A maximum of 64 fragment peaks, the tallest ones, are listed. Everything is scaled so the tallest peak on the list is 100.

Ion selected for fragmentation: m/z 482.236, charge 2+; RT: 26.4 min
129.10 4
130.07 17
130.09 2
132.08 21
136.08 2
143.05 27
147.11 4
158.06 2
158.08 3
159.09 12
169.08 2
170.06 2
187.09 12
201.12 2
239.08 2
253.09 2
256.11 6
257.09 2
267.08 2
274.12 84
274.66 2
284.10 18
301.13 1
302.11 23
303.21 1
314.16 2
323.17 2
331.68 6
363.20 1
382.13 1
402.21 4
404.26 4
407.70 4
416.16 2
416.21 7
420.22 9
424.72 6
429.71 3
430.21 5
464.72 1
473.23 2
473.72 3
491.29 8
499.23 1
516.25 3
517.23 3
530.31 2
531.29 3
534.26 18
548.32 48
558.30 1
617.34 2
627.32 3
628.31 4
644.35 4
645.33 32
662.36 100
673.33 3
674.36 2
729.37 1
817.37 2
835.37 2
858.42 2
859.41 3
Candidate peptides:
* DWNGSTRK (prob. 99%)
Elemental formula: C40H62N14O14
Monoisotopic mass: 962.4570 Da
Intensity explained: 68%
Order not fixed by the main ion series: none
Fragment annotation:
129.10 4 y1-H2O
130.07 17 ?
130.09 2 y1-NH3
132.08 21 ?
136.08 2 ?
143.05 27 ?
147.11 4 y1
158.06 2 ?
158.08 3 ?
159.09 12 imm(W)
169.08 2 ?
170.06 2 ?
187.09 12 ?
201.12 2 ?
239.08 2 ?
253.09 2 ?
256.11 6 ?
257.09 2 ?
267.08 2 ?
274.12 84 a2
274.66 2 y5++
284.10 18 b2-H2O
301.13 1 int(WN)
302.11 23 b2
303.21 1 y2
314.16 2 ?
323.17 2 y6-NH3++
331.68 6 y6++
363.20 1 ?
382.13 1 ?
402.21 4 int(GSTR)
404.26 4 y3
407.70 4 ?
416.16 2 b3
416.21 7 y7-NH3++
420.22 9 ?
424.72 6 y7++
429.71 3 ?
430.21 5 ?
464.72 1 ?
473.23 2 p-H2O++
473.72 3 p-NH3++
491.29 8 y4
499.23 1 ?
516.25 3 ?
517.23 3 ?
530.31 2 y5-H2O
531.29 3 y5-NH3
534.26 18 ?
548.32 48 y5
558.30 1 ?
617.34 2 ?
627.32 3 ?
628.31 4 ?
644.35 4 y6-H2O
645.33 32 y6-NH3
662.36 100 y6
673.33 3 ?
674.36 2 ?
729.37 1 ?
817.37 2 b7
835.37 2 ?
858.42 2 ?
859.41 3 ?

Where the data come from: The enzyme used for digestion was trypsin. The instrument was Orbitrap Exploris 480, and the fragmentation method was HCD.